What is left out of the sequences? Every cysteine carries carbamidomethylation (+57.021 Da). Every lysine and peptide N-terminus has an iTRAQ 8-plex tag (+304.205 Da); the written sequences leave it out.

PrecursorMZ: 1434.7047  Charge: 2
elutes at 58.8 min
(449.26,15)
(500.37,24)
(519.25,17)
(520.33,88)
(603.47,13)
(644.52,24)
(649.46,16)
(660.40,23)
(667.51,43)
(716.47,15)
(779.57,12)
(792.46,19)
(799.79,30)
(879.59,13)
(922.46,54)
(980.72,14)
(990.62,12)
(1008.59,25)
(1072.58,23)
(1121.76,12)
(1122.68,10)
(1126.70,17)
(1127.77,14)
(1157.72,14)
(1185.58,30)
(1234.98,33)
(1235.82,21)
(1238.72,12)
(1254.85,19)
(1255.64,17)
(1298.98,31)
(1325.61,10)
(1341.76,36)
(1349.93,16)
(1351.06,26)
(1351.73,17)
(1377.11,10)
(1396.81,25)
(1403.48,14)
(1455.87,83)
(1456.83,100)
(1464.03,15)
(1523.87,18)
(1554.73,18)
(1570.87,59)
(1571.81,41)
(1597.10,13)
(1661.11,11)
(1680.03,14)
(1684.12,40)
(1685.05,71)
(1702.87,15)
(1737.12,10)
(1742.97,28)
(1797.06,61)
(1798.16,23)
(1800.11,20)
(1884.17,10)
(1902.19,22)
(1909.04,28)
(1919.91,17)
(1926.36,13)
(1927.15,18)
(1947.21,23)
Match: SQM(+15.99)IYEIIDNSQGFYVCPVER - 90%
Monoisotopic mass: 2867.3777 Da | Precursor error: +6.0 ppm | Explained intensity: 53% | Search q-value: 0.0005 | Neutral mass: 2867.395 Da | Order taken from the database: S1-Q2, I4-E6, Y15-V16, P18-R21
Peak identities:
(449.26,15) [?]
(500.37,24) [y4]
(519.25,17) [?]
(520.33,88) [b2]
(603.47,13) [?]
(644.52,24) [?]
(649.46,16) [b3-H2O]
(660.40,23) [y5]
(667.51,43) [b3]
(716.47,15) [?]
(779.57,12) [?]
(792.46,19) [?]
(799.79,30) [?]
(879.59,13) [?]
(922.46,54) [y7]
(980.72,14) [?]
(990.62,12) [?]
(1008.59,25) [?]
(1072.58,23) [b6]
(1121.76,12) [?]
(1122.68,10) [?]
(1126.70,17) [y9]
(1127.77,14) [y9 isotope]
(1157.72,14) [a7]
(1185.58,30) [b7]
(1234.98,33) [?]
(1235.82,21) [?]
(1238.72,12) [?]
(1254.85,19) [y10]
(1255.64,17) [?]
(1298.98,31) [b8]
(1325.61,10) [?]
(1341.76,36) [y11]
(1349.93,16) [?]
(1351.06,26) [?]
(1351.73,17) [?]
(1377.11,10) [?]
(1396.81,25) [b9-NH3]
(1403.48,14) [?]
(1455.87,83) [y12]
(1456.83,100) [?]
(1464.03,15) [?]
(1523.87,18) [?]
(1554.73,18) [?]
(1570.87,59) [y13]
(1571.81,41) [y13 isotope]
(1597.10,13) [?]
(1661.11,11) [?]
(1680.03,14) [?]
(1684.12,40) [y14]
(1685.05,71) [?]
(1702.87,15) [?]
(1737.12,10) [?]
(1742.97,28) [b12]
(1797.06,61) [y15]
(1798.16,23) [y15 isotope]
(1800.11,20) [b13]
(1884.17,10) [?]
(1902.19,22) [?]
(1909.04,28) [y16-NH3]
(1919.91,17) [?]
(1926.36,13) [?]
(1927.15,18) [?]
(1947.21,23) [b14]

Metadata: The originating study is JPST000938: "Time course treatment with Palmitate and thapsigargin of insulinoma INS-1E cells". This sample is of Rattus rattus origin. The sample: material: INS-1E insulinoma cells; strain: INS-1E. Enzyme: trypsin. How were the spectra acquired? On LTQ Orbitrap Velos, using CID. Expect fragment mass errors of up to 0.5 m/z.